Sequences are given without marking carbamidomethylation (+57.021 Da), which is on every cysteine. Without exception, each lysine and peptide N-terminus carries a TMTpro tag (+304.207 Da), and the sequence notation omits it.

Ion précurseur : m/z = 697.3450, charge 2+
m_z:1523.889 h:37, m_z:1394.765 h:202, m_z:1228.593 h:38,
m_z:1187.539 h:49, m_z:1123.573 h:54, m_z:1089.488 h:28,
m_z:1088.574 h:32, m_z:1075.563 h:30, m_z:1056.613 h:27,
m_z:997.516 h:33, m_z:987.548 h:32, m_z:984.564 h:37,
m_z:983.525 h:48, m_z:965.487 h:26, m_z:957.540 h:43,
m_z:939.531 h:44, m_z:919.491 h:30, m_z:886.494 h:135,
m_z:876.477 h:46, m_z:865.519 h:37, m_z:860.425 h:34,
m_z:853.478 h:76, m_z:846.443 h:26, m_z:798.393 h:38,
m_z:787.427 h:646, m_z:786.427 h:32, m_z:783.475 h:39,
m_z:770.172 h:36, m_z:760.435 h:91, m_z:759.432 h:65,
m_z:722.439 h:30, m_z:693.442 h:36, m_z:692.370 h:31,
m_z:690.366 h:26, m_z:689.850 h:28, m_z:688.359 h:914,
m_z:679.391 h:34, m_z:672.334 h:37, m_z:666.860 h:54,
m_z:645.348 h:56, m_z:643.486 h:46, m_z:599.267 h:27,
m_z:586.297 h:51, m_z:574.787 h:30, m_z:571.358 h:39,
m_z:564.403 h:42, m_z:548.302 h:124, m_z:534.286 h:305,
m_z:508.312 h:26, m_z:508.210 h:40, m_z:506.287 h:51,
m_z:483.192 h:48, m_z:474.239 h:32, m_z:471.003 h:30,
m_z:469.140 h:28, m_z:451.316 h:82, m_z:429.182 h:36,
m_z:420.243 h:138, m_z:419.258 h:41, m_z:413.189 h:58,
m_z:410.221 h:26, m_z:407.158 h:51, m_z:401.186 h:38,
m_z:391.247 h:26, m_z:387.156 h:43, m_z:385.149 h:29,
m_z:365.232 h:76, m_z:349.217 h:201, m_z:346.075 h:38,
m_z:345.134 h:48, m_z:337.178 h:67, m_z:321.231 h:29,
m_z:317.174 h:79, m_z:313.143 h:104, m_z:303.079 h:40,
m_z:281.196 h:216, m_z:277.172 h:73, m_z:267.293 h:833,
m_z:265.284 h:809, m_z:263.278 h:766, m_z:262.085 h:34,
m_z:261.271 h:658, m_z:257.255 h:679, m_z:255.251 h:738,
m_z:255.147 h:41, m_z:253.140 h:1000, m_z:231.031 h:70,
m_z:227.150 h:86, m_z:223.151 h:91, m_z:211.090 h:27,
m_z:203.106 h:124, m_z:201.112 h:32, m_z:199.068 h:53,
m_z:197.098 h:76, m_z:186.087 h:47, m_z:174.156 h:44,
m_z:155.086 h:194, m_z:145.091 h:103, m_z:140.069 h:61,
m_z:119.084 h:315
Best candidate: DNPGVVTCLD
Estimated confidence: strong, 90%
Other contenders: -
Formula: C52[13C]7H97N13[15N]2O21S; Theoretical neutral mass: 1392.6880 Da; Error: -9.0 ppm; Explained intensity: 19%; Cleavages seen: 6 of 9; Protein match: Ubiquitin-like modifier-activating enzyme 1 (Uba1, G3IBG3); Taxon: Cricetulus griseus; Observed mass: 1392.675 Da; Stretches of unproven order: P3-G4, C8-D10
Marked peaks: b4+ at 688.359 | b5+ at 787.427 | b2+ at 534.286 | b1+ at 420.243 | b6+ at 886.494 | a5+ at 759.432 | y3+ at 407.158 | a2+ at 506.287 | y4+ at 508.210 | y8+ at 860.425 | b7+ at 987.548

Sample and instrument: The sample originates from Cricetulus griseus. Sample conditions: run type: fraction series; strain: CHO-K1 GS; material: cells; extract: tryptic peptides, high pH reversed-phase fraction; fraction: fraction 1. Protease used: trypsin. Mass spectrometer used: timsTOF Pro.